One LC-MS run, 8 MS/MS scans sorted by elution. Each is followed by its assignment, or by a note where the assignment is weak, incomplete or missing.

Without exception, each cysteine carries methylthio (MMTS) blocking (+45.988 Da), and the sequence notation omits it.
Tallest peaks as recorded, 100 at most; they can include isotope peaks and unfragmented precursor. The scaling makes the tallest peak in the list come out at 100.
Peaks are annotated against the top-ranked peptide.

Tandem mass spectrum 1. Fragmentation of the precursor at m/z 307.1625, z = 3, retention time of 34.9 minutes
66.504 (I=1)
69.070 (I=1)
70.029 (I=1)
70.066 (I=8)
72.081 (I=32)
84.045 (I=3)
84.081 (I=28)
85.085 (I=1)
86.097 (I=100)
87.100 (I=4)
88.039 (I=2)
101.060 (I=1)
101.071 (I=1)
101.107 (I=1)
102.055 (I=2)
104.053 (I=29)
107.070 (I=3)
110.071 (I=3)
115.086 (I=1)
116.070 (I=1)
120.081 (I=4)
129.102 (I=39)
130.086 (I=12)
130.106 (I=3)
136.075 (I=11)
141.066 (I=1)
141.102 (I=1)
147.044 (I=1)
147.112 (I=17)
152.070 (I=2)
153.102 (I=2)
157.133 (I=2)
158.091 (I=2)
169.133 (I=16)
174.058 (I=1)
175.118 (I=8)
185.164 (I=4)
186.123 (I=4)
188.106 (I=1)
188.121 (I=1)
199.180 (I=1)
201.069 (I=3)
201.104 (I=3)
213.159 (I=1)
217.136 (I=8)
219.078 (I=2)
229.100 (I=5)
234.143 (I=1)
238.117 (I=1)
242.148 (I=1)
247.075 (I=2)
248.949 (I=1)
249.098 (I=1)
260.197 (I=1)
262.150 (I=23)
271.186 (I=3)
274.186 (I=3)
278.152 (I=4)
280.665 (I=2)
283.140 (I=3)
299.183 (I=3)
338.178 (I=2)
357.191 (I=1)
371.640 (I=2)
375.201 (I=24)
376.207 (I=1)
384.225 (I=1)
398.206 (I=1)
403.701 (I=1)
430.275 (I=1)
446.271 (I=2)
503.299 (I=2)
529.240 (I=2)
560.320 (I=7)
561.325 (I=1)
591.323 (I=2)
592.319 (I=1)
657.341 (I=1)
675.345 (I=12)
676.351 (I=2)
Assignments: 147.112 -> y1, 260.197 -> y2, 446.271 -> y3, 560.320 -> y4, 280.665 -> y4^2, 675.345 -> y5, 338.178 -> y5^2, 129.102 -> y1-H2O, 130.086 -> y1-NH3, 657.341 -> y5-H2O, 101.107 -> a1, 529.240 -> DNWL internal, 84.081 -> immonium K-NH3, 86.097 -> immonium L/I, 88.039 -> immonium D, 85.085 -> immonium K-NH3 M+1, 87.100 -> immonium L/I M+1, 130.106 -> y1-H2O M+1, 561.325 -> y4 M+1, 676.351 -> y5 M+1
ID: KDDNWLK picked at isotope +1
Confidence: 0.45
Neutral mass: 918.466 Da (M+1 peak)

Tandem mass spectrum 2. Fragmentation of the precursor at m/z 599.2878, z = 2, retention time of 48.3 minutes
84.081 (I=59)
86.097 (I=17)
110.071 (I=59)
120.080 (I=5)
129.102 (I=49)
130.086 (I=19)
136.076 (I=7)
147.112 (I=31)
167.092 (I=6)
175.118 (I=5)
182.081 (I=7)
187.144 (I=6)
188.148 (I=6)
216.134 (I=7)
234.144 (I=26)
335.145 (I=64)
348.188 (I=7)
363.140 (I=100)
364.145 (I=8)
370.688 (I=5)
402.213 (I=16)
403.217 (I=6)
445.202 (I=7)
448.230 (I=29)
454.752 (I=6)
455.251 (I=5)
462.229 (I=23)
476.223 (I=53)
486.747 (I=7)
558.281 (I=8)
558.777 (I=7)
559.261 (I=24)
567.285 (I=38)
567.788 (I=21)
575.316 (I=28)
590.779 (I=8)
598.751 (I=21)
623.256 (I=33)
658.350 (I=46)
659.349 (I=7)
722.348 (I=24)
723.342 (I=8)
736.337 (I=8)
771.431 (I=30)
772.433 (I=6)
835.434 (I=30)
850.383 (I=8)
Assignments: 147.112 -> y1, 234.144 -> y2, 348.188 -> y3, 462.229 -> y4, 575.316 -> y5, 722.348 -> y6, 835.434 -> y7, 486.747 -> y8^2, 363.140 -> b4, 476.223 -> b5, 623.256 -> b6, 736.337 -> b7, 850.383 -> b8, 129.102 -> y1-H2O, 130.086 -> y1-NH3, 216.134 -> y2-H2O, 445.202 -> y4-NH3, 558.281 -> y5-NH3, 658.350 -> y6-CH4SO, 771.431 -> y7-CH4SO, 454.752 -> y8-CH4SO^2, 559.261 -> b6-CH4SO, 335.145 -> a4, 448.230 -> a5, 567.285 -> prec-CH4SO^2, 590.779 -> prec-NH3^2, 84.081 -> immonium K-NH3, 86.097 -> immonium L/I, 110.071 -> immonium H, 364.145 -> b4 M+1, 455.251 -> y8-CH4SO^2 M+1, 567.788 -> prec-CH4SO^2 M+1, 659.349 -> y6-CH4SO M+1, 772.433 -> y7-CH4SO M+1
ID: AN(-17.03)GHLM(+15.99)LNNSK
Confidence: 0.70
Neutral mass: 1196.561 Da

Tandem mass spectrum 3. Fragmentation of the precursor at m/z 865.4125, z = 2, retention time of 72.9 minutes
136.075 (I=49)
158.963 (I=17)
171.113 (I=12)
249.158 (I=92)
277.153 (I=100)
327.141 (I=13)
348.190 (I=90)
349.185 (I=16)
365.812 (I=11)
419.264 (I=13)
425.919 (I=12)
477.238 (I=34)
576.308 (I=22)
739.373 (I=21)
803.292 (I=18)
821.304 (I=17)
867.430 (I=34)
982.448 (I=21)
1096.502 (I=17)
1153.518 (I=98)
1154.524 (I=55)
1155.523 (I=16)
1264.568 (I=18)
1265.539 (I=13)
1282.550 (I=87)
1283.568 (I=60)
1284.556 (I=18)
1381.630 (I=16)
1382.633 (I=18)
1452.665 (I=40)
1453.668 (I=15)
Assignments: 349.185 -> y3, 477.238 -> y4, 739.373 -> y6, 867.430 -> y7, 982.448 -> y8, 1096.502 -> y9, 1282.550 -> y11, 1381.630 -> y12, 1452.665 -> y13, 277.153 -> b2, 348.190 -> b3, 576.308 -> b5, 1153.518 -> b10, 1264.568 -> y11-H2O, 1265.539 -> y11-NH3, 249.158 -> a2, 171.113 -> AV internal, 136.075 -> immonium Y, 1154.524 -> b10 M+1, 1155.523 -> b10 M+2, 1382.633 -> y12 M+1, 1453.668 -> y13 M+1
ID: LYAVEGNDQYVQSSR picked at isotope +1
Confidence: 0.99
Molecular formula: C74H113N21O27 | Bonds covered: 11 of 14 | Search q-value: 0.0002 | Neutral mass: 1728.810 Da (M+1 peak) | Residues whose order the peaks leave open: L1-Y2, S13-R15

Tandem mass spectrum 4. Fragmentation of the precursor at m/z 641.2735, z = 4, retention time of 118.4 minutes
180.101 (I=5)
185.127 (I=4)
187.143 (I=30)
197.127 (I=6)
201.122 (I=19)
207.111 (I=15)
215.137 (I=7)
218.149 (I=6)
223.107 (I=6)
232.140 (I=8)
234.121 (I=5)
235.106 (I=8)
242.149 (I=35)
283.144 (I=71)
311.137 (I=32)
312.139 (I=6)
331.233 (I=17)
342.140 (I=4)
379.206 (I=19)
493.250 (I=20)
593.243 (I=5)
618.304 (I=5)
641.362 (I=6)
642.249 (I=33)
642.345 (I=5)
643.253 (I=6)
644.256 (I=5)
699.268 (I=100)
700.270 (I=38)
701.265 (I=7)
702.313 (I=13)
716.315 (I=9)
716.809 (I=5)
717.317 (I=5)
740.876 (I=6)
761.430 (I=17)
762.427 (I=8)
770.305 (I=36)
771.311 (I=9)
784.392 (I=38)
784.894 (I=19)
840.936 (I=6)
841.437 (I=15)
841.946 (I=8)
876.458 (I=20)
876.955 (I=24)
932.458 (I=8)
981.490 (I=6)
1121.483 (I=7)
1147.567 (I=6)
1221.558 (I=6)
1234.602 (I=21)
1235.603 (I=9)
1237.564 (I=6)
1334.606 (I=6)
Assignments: 232.140 -> y2, 379.206 -> y3, 493.250 -> y4, 699.268 -> y6, 770.305 -> y7, 311.137 -> b2, 593.243 -> b9^2, 716.315 -> b11^2, 283.144 -> a2, 312.139 -> b2 M+1, 700.270 -> y6 M+1, 771.311 -> y7 M+1
ID: YFYSEKDHDFVVNM(+15.99)AGCNFGR picked at isotope +1
Confidence: 0.90
Molecular formula: C113H157N29O34S3 | Bonds covered: 8 of 20 | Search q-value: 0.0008 | Neutral mass: 2561.065 Da (M+1 peak) | Residues whose order the peaks leave open: Y1-F2, Y3-D9, F10-V11, V12-M14, G16-C17, G20-R21

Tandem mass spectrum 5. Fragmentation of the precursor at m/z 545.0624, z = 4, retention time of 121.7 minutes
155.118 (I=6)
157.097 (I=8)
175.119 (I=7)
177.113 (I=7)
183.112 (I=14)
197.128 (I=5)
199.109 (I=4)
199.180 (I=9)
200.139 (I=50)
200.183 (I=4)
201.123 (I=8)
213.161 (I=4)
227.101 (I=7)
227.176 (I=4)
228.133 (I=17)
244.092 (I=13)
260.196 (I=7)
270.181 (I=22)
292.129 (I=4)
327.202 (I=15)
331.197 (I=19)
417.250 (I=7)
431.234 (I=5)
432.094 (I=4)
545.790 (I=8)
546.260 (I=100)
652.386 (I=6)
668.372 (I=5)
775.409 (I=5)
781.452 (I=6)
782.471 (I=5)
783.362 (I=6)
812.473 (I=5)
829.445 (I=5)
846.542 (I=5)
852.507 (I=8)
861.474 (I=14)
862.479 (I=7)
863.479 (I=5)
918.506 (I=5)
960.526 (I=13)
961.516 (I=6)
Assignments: 331.197 -> y3, 668.372 -> y6, 781.452 -> y7, 918.506 -> y8, 812.473 -> y14^2, 228.133 -> b2, 327.202 -> b3, 157.097 -> y3-H2O^2, 200.139 -> a2
ID: NLVPELKDHVIHLLSHPSK picked at isotope +1
Confidence: 0.90
Molecular formula: C99H162N28O27 | Bonds covered: 7 of 18 | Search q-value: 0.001 | Neutral mass: 2176.220 Da (M+1 peak) | Residues whose order the peaks leave open: N1-L2, P4-E5, L6-I11, L14-H16, P17-K19

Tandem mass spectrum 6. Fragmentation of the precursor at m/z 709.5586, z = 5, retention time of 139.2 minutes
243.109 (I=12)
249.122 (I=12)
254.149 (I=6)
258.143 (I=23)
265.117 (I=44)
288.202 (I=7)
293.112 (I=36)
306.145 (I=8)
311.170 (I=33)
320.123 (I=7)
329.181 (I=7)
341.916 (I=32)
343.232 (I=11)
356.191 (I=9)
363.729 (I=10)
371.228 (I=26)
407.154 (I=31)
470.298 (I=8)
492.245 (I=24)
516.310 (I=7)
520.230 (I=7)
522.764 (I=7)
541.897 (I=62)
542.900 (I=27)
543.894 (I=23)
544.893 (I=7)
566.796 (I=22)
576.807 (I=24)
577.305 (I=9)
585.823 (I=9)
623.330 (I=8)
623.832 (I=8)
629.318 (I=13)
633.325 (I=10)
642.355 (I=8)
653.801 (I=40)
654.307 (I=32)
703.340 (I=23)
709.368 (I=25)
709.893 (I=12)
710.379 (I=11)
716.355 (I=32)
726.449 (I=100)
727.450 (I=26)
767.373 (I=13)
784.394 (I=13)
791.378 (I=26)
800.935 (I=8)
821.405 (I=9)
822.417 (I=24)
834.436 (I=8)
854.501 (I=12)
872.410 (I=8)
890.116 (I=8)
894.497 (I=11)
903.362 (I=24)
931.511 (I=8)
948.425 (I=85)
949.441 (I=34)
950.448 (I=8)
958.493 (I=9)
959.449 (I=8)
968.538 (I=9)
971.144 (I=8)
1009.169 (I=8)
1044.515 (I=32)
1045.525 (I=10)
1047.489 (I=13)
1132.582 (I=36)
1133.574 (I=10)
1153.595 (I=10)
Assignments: 653.801 -> y10^2, 703.340 -> y11^2, 767.373 -> y12^2, 890.116 -> y22^3, 293.112 -> b2, 407.154 -> b3, 520.230 -> b4, 633.325 -> b5, 784.394 -> b13^2, 1153.595 -> b20-H2O^2, 265.117 -> a2, 492.245 -> a4, 311.170 -> TQV-H2O internal, 329.181 -> TQV internal, 356.191 -> INQ internal, 470.298 -> KDLL internal, 654.307 -> y10^2 M+1
ID: YENIINQIDAQHKDLLTQVSEEQEMELRR picked at isotope +1
Confidence: 0.90
Molecular formula: C150H244N44O53S | Bonds covered: 9 of 28 | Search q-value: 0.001 | Neutral mass: 3542.757 Da (M+1 peak) | Residues whose order the peaks leave open: Y1-E2, N6-Q7, I8-K13, D14-T17, S20-R29

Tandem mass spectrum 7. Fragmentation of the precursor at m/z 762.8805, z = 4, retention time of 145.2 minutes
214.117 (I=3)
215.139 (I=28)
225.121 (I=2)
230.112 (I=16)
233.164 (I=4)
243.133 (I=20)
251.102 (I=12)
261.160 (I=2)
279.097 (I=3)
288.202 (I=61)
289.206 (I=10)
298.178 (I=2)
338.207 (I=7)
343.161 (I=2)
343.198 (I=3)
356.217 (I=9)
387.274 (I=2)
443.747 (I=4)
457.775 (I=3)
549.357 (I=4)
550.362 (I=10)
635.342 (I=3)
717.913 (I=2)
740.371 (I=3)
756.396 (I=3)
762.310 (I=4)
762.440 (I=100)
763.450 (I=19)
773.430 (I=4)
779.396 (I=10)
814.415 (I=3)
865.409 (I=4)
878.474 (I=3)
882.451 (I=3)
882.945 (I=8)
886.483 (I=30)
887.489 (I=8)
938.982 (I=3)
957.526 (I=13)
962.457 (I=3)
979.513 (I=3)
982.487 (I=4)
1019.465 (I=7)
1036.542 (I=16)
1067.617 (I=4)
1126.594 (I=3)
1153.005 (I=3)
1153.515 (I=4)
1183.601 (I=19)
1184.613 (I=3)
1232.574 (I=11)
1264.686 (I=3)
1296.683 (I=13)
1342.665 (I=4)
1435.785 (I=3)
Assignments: 288.202 -> y2, 457.775 -> y7^2, 635.342 -> y10^2, 756.396 -> y12^2, 882.451 -> y14^2, 938.982 -> y15^2, 1232.574 -> y20^2, 243.133 -> b2, 356.217 -> b3, 225.121 -> b2-H2O, 338.207 -> b3-H2O, 215.139 -> a2, 343.161 -> VGAD internal, 289.206 -> y2 M+1, 882.945 -> y14^2 M+1
ID: EILVGADNDDQLHDLEPEELRELDLR picked at isotope +2
Confidence: 0.90
Molecular formula: C129H208N36O49 | Bonds covered: 9 of 25 | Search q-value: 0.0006 | Neutral mass: 3047.493 Da (M+2 peak) | Residues whose order the peaks leave open: E1-I2, V4-A6, D7-Q11, H13-D14, L15-E16, P17-E19, L20-D24, L25-R26

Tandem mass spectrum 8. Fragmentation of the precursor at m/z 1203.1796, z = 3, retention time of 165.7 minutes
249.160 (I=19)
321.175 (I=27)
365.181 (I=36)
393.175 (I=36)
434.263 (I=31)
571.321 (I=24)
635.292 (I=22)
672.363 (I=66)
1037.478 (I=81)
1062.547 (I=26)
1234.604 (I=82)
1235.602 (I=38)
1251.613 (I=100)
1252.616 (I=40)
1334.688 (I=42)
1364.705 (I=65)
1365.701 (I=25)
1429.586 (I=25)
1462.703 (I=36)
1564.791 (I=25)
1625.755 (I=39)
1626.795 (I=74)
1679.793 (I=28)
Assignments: 321.175 -> y3, 434.263 -> y4, 571.321 -> y5, 672.363 -> y6, 1062.547 -> y9, 1234.604 -> y11, 1462.703 -> y13, 1625.755 -> y14, 393.175 -> b4, 635.292 -> b6, 365.181 -> a4, 1235.602 -> y11 M+1
ID: ATGYIENPDATSDCAYCIYEVGDNYLTHISSK picked at isotope +2
Confidence: 0.85
Molecular formula: C154H229N37O55S4 | Bonds covered: 10 of 31 | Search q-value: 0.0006 | Neutral mass: 3606.517 Da (M+2 peak) | Residues whose order the peaks leave open: A1-Y4, I5-E6, N7-I18, E20-V21, G22-D23, N24-L26, S30-K32

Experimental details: Organism of origin: Saccharomyces cerevisiae. Peptides were generated by digestion with trypsin. Run on Q Exactive.